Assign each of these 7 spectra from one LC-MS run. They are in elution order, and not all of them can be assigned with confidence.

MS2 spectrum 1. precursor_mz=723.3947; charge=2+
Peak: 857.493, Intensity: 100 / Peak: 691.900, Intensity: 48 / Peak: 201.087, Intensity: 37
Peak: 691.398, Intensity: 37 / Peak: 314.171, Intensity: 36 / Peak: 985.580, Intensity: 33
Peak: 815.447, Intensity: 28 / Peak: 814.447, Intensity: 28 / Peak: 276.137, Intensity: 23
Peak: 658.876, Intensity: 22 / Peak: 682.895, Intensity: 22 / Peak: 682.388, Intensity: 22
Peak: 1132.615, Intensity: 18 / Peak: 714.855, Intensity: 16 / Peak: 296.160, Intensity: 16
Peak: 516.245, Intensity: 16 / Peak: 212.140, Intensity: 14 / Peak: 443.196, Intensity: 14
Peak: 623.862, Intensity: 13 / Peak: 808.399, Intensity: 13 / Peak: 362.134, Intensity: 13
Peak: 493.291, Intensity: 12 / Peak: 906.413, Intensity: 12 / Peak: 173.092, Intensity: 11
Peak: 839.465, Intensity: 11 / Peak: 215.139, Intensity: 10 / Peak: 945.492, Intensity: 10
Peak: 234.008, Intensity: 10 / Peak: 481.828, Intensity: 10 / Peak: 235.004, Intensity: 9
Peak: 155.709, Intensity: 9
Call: EAIM(ox)KPQLMQLK
Confidence: 90%
Formula: C63H112N16O18S2 | Precursor mass error: -2.3 ppm | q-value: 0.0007
Fragment assignments:
a2	173.092
b2	201.087
M(ox)K internal	276.137
b3-H2O	296.160
b3	314.171
b4-H2O	443.196
y8++	493.291
y11++	658.876
precursor-CH4SO++	691.398
precursor-CH4SO++ M+1	691.900
y7	857.493
y8	985.580
y9	1132.615

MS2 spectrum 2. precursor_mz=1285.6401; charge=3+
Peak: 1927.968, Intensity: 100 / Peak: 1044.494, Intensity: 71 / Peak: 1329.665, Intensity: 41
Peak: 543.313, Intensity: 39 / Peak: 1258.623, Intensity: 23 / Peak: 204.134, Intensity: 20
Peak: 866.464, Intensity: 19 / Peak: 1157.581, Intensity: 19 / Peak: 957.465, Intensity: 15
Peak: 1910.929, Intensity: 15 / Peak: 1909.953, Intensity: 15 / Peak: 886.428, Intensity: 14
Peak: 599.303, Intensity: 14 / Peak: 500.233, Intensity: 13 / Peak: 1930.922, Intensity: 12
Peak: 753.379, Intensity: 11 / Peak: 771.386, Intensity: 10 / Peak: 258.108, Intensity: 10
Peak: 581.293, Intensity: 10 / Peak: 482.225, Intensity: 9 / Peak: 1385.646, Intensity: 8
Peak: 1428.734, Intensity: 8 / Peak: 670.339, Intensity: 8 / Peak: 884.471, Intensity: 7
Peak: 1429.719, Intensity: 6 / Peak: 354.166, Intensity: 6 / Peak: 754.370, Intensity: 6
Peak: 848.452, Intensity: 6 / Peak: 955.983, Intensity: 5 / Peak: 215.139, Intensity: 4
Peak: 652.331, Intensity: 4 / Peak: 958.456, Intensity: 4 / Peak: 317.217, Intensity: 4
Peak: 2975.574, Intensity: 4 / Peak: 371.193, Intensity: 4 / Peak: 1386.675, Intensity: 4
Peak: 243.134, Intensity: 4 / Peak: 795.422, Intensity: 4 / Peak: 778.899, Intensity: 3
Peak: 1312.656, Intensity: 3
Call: no reliable match

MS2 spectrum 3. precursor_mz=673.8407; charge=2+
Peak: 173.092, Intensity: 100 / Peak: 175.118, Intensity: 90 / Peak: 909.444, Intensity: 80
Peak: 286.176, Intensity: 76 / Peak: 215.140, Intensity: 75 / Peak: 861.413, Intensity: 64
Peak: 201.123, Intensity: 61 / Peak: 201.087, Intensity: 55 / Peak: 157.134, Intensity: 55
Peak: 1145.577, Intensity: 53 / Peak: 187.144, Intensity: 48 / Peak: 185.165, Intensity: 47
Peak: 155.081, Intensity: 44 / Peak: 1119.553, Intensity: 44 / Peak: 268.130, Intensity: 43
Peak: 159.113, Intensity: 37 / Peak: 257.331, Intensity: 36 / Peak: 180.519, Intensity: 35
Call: none found

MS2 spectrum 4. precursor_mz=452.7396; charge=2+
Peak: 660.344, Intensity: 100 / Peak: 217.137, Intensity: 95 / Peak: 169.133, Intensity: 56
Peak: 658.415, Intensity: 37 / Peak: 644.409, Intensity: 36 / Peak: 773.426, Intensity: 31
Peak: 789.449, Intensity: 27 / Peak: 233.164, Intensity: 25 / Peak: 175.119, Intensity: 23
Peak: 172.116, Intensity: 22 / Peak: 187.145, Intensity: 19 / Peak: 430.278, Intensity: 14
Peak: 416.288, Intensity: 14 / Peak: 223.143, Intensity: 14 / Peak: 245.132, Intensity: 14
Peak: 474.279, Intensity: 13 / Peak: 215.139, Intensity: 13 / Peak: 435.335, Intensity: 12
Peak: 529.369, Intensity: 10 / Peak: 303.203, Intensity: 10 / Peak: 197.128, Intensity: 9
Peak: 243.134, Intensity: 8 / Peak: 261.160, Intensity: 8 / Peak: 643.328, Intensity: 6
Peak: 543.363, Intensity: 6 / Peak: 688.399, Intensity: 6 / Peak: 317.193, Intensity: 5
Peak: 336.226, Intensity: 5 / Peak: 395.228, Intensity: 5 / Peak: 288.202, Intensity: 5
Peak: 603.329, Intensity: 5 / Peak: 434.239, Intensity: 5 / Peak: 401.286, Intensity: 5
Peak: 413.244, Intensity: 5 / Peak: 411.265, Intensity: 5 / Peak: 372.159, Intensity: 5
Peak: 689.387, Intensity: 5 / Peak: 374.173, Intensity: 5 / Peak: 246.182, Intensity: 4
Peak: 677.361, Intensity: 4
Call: unidentified
Several fragments fit a peptide of similar m/z: LMELLGVK [z=2] - b2 245.132, y2 246.182, y3 303.203, b3 374.173, y4 416.288, y5 529.369, y6 658.415, y7 789.449

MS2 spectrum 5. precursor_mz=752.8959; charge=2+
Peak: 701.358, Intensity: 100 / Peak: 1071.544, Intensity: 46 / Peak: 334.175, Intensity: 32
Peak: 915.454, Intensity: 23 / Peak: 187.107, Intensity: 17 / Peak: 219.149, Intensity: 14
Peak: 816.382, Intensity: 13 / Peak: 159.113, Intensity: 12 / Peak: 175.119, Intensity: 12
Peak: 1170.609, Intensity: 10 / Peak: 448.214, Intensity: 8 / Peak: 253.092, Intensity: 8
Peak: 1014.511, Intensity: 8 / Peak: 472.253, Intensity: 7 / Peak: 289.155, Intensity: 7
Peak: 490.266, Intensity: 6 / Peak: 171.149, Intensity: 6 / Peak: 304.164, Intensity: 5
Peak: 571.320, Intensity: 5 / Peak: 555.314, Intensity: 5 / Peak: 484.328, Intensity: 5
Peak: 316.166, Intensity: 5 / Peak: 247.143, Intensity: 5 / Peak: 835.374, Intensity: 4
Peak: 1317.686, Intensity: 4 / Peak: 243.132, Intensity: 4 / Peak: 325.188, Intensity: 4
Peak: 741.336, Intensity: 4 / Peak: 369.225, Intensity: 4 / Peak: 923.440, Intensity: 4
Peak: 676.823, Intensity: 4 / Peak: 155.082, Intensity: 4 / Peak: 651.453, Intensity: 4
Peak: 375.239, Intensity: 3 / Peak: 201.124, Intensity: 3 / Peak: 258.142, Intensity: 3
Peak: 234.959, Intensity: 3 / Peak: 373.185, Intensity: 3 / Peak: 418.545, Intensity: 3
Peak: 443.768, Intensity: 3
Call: unknown

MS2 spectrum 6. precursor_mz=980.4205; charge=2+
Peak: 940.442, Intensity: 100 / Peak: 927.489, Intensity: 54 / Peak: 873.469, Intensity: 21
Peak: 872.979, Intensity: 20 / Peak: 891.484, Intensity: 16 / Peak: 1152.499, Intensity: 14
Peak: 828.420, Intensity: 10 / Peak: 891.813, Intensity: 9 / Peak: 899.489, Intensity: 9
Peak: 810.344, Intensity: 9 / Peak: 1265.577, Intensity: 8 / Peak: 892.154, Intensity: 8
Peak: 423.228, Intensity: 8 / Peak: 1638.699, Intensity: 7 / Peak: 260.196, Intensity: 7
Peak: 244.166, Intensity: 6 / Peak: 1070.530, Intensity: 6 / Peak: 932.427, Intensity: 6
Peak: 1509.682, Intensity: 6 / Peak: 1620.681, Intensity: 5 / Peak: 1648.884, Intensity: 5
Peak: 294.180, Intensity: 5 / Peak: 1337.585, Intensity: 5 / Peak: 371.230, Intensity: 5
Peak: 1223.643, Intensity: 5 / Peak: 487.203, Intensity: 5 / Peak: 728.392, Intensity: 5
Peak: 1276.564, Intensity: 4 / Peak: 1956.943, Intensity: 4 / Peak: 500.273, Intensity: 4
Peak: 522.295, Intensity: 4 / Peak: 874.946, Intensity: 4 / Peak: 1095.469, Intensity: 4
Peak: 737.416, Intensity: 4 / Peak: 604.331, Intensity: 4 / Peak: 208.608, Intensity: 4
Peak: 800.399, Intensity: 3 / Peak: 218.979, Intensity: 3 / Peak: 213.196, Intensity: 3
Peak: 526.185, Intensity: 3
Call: no peptide assigned

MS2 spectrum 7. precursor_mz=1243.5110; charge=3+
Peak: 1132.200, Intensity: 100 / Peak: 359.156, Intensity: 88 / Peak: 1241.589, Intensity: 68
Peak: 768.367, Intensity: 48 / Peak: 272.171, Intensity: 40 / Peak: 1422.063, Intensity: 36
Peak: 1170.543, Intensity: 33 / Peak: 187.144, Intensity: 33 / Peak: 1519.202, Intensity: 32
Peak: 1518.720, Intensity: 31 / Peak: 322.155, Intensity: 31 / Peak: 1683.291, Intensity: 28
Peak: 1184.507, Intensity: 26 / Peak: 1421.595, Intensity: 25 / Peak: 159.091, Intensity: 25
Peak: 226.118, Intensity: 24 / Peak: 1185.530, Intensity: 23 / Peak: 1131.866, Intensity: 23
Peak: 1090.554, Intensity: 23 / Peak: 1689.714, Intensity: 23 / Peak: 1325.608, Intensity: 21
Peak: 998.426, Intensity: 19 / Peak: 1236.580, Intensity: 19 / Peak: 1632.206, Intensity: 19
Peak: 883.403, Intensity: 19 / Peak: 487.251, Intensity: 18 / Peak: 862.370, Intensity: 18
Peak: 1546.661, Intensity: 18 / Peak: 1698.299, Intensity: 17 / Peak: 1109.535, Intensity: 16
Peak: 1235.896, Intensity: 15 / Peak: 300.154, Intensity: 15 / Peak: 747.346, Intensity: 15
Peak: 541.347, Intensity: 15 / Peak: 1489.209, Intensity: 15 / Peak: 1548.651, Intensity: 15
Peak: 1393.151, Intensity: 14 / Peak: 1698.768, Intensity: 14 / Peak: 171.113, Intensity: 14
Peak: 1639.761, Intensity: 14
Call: no reliable match

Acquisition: Biological source: Aquifex aeolicus. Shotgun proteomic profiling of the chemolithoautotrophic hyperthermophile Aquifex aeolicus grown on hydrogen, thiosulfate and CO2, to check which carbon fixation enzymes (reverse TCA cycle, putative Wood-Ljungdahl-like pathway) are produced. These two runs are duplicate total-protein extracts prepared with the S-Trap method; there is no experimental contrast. Experimental condition: strain: VF5; material: cells; medium: SME mineral medium with thiosulfate under H2/CO2; time: late exponential phase; extract: total protein extract (5% SDS), S-Trap digestion. For digestion, trypsin was used. Measured on Q Exactive (HCD).